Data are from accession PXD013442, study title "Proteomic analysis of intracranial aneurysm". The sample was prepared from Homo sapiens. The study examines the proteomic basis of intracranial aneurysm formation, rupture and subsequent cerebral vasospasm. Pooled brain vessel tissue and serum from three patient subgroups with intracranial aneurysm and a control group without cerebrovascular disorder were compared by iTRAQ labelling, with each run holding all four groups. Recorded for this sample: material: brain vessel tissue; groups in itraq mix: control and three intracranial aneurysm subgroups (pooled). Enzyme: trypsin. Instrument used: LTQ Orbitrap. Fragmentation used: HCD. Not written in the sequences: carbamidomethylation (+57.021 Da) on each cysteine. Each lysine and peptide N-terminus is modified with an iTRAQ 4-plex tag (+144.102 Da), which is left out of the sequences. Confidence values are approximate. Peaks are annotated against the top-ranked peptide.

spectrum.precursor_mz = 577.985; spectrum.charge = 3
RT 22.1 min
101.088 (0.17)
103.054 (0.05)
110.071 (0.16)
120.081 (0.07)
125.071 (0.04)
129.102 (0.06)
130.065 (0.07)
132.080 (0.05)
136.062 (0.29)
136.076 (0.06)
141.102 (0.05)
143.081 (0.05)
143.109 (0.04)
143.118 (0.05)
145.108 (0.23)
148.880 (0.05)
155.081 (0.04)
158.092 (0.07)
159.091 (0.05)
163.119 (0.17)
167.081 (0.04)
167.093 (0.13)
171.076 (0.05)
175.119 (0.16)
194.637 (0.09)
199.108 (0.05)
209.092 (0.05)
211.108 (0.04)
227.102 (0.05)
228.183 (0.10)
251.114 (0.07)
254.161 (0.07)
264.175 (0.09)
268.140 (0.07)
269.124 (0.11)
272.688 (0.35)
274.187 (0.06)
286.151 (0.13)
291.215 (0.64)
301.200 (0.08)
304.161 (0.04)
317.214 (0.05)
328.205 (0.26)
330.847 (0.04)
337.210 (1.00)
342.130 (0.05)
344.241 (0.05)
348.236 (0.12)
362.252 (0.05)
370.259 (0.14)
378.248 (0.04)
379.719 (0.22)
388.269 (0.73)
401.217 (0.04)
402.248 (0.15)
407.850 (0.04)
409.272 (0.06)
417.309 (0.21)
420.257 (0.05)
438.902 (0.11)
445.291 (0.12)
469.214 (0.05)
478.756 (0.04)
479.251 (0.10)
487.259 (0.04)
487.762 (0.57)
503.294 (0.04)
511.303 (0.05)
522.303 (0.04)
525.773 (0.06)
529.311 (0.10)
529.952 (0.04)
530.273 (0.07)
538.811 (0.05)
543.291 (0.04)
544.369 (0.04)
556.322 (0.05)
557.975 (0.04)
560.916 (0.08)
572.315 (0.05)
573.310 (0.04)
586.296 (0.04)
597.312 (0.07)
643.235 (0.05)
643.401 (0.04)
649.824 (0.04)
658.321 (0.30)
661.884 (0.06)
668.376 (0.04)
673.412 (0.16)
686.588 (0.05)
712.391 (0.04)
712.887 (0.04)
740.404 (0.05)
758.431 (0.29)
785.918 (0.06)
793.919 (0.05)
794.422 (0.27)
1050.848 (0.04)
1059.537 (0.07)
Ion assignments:
tag ion 145.108
immonium W 159.091
y2++ 194.637
int PE-CO 199.108
int PE-H2O 209.092
int PE 227.102
int RP 254.161
y3-NH3++ 264.175
int ER-H2O 268.140
y3++ 272.688
y1-NH3 274.187
int ER 286.151
y1 291.215
y4-H2O++ 328.205
y4++ 337.210
int PED 342.130
y2-H2O 370.259
b4++ 379.719
y2 388.269
b1 417.309
y6-H2O++ 478.756
y6-NH3++ 479.251
y6++ 487.762
b6++ 530.273
y3 544.369
prec-NH3+++ 572.315
int PEDWD 643.235
b3 643.401
y9++ 658.321
y4 673.412
b4 758.431
b6 1059.537
Likeliest peptide: KPEDWDERPK, 0.99
Cleavages seen: 7 of 9
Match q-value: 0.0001
Organism: Homo sapiens
Observed mass: 1730.933 Da
Order not shown by the fragments: P2-E3, W5-D6